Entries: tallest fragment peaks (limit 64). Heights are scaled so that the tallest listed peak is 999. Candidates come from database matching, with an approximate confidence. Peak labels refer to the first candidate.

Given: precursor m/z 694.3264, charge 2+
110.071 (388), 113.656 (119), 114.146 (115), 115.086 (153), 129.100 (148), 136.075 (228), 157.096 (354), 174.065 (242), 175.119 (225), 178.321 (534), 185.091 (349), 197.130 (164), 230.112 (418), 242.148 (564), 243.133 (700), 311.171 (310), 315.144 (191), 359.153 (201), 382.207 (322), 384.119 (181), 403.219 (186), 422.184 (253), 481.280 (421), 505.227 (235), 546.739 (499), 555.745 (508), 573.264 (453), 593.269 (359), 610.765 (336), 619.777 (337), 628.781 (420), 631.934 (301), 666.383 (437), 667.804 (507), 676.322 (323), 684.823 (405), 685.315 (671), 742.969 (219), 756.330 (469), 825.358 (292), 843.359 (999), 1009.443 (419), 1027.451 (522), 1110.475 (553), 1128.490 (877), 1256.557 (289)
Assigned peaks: 185.091 [b2 +SP], 359.153 [b4 +SS], 593.269 [b6 +PH], 756.330 [b7 +Y], 843.359 [b8 +S], 422.184 [b8^2], 1027.451 [b10 +PS], 1128.490 [b11 +T], 1256.557 [b12 +Q], 628.781 [b12^2], 242.148 [y2-H2O], 243.133 [y2-NH3], 825.358 [b8-H2O], 1009.443 [b10-H2O], 505.227 [b10-H2O^2], 1110.475 [b11-H2O], 555.745 [b11-H2O^2], 619.777 [b12-H2O^2], 157.096 [a2], 685.315 [p-H2O^2], 230.112 [internal TQ], 110.071 [immonium H], 136.075 [immonium Y]
Candidate: SPSSPHYSPSTQI
Confidence in the match: near certain, 99%
Modifications: none; Formula: C60H90N16O22; Mass error: -2.4 ppm; Share of listed intensity explained: 61%

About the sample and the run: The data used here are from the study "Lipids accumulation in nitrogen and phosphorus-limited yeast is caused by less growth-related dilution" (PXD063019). The study covers Yarrowia lipolytica and Rhodotorula toruloides. Conditions of this sample: strain: IFO0880; material: cells; method: label-free data-dependent acquisition, Orbitrap Fusion Lumos. Enzymatic digestion was performed using trypsin. The method of fragmentation was HCD.